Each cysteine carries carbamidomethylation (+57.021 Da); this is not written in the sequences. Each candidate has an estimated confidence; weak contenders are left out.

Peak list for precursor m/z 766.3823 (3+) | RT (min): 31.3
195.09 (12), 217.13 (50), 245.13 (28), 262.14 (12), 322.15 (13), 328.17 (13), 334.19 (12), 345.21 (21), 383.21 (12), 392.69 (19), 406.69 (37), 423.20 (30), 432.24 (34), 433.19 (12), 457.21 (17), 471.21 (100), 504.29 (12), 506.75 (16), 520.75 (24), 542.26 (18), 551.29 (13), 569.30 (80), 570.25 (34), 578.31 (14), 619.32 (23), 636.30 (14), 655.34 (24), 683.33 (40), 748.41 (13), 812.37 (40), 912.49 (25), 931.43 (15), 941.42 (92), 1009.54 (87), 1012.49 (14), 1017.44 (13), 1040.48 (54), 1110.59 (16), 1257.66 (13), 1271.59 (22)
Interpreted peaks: 262.14 [y2 +DK]; 432.24 [y4 +GL]; 569.30 [y5 +H]; 383.21 [y7^2+ +PV]; 912.49 [y8 +F]; 1009.54 [y9 +P]; 1110.59 [y10 +T]; 1257.66 [y11 +F]; 433.19 [b4]; 570.25 [b5 +H]; 683.33 [b6 +I]; 812.37 [b7 +E]; 406.69 [b7^2+]; 941.42 [b8 +E]; 471.21 [b8^2+]; 1040.48 [b9 +V]; 520.75 [b9^2+]; 551.29 [y5-18]; 542.26 [a5]; 655.34 [a6]; 1012.49 [a9]; 195.09 [internal HG]; 217.13 [internal PF-28]; 245.13 [internal PF]; 334.19 [internal PVH]; 423.20 [internal HGLD]; 504.29 [internal PVHGL]; 578.31 [internal PFPVH]; 619.32 [internal PVHGLD]
Peptide: AAHH(+15.99)HIEEVFTPFPVHGLDK
Match confidence: 35%
Runners-up: AAH(+15.99)HHIEEVFTPFPVHGLDK (35%); another sequence or form (30%)
Precursor neutral mass: 2296.125 Da

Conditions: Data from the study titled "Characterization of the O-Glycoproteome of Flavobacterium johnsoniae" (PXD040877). The analysed material came from Flavobacterium johnsoniae UW101. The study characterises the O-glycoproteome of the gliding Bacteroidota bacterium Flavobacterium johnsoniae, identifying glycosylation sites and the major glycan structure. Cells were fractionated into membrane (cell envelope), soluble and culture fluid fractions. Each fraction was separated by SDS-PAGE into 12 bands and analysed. The sample: strain: UW101; material: soluble fraction; extract: SDS-PAGE gel bands, trypsin digest. Protease: trypsin. The instrument in this experiment was Orbitrap Fusion Lumos.